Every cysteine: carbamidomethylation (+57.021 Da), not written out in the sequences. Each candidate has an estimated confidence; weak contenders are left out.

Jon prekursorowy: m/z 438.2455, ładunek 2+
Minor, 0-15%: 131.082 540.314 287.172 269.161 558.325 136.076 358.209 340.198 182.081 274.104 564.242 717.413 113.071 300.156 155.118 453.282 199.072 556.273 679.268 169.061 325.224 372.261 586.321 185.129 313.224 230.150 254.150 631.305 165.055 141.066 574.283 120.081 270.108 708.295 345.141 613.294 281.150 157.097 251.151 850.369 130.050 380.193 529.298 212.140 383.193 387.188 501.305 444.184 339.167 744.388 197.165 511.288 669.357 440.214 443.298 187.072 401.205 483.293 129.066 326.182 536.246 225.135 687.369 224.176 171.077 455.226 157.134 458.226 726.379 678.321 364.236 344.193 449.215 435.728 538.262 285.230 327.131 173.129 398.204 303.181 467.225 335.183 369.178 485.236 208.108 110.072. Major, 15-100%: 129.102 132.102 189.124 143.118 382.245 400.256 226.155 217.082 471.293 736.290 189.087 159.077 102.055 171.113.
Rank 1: GTKIASEGL [secure, 99%]
Mods: none; Molecular formula: C37H66N10O14; Calculated monoisotopic mass: 874.4760 Da; Precursor error: +0.5 ppm; Explained intensity: 44%; Bond coverage: 7 of 8; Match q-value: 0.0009; Protein match: Small ribosomal subunit protein eS1 (rps-3A, P48154); Neutral mass: 874.476 Da; Termini: one end was not made by the enzyme; Order not shown by the fragments: G1-T2
Assignments:
| m/z | ion |
|---|---|
| 102.055 | imm. E |
| 131.082 | a2 |
| 132.102 | y1 |
| 141.066 | b2-H2O |
| 159.077 | b2 |
| 171.113 | y2-H2O |
| 189.124 | y2 |
| 269.161 | b3-H2O |
| 274.104 | int SEG |
| 287.172 | b3 |
| 300.156 | y3-H2O |
| 313.224 | int KIA |
| 335.183 | b7-H2O++ |
| 345.141 | int ASEG |
| 372.261 | a4 |
| 382.245 | b4-H2O |
| 387.188 | y4-H2O |
| 400.256 | b4 |
| 401.205 | int IASE |
| 443.298 | a5 |
| 453.282 | b5-H2O |
| 458.226 | y5-H2O |
| 471.293 | b5 |
| 540.314 | b6-H2O |
| 558.325 | b6 |
| 669.357 | b7-H2O |
| 687.369 | b7 |
| 717.413 | y7 |
| 726.379 | b8-H2O |
| 744.388 | b8 |

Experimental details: The sample is from Caenorhabditis elegans. Conditions of this sample: strain: syp-4::ha(ie29); gfp::cosa-1(meIs8); genotype: HA-tagged SYP-4, GFP-tagged COSA-1; material: meiotic nuclei from germline; time: young adult (48 hours after L1); medium: peptone-enriched nematode growth medium with E. coli OP50; treatment: bait: anti-HA antibody (SYP-4::HA); extract: anti-HA immunoprecipitation, in-gel digestion. The protease here was chymotrypsin.